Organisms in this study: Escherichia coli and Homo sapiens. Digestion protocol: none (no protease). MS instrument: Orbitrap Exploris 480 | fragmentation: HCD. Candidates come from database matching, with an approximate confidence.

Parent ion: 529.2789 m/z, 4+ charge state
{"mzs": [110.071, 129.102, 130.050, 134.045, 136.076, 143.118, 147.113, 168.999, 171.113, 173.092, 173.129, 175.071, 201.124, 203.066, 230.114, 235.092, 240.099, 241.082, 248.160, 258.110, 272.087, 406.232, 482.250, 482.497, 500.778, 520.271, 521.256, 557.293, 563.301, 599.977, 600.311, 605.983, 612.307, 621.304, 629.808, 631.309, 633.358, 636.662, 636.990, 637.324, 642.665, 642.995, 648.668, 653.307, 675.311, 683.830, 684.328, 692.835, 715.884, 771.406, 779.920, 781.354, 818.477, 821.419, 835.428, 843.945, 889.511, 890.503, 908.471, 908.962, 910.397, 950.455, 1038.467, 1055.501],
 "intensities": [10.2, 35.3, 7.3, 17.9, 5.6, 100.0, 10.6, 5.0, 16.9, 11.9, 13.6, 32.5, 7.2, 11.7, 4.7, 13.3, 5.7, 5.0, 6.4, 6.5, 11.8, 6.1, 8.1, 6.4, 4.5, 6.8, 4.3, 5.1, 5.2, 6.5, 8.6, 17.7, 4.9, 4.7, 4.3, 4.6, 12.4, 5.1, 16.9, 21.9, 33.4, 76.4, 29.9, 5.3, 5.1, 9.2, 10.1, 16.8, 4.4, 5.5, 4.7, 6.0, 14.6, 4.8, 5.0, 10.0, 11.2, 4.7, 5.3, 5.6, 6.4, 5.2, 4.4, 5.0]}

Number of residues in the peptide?
It has 19 residues.

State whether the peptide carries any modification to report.
None.

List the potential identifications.
GIQEQQRQEQAGKNLGTTK, 99%

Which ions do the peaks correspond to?
  143.118 a2
  129.102 y1-H2O
  648.668 y17+++
  605.983 y16+++
  171.113 b2
  818.477 y8
  633.358 y6
  889.511 y9
  147.113 y1
  684.328 b6
  843.945 y15++
  248.160 y2
  406.232 y4
  771.406 y14-NH3++
  908.471 y16++
  835.428 y15-NH3++
  779.920 y14++
  500.778 y10-NH3++
  715.884 y13++

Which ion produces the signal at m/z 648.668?
m/z: 648.668 | Ion: y17+++ | Description: the last 17 residues (QEQQRQEQAGKNLGTTK), charge 3+

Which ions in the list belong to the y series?
y1, y2, y4, y6, y8, y9, y13, y14, y15, y16 and y17.

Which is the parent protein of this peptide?
Adenylosuccinate synthetase isozyme 2 (ADSS2, P30520, Homo sapiens), residues 145 to 163.

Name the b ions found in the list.
b2 and b6.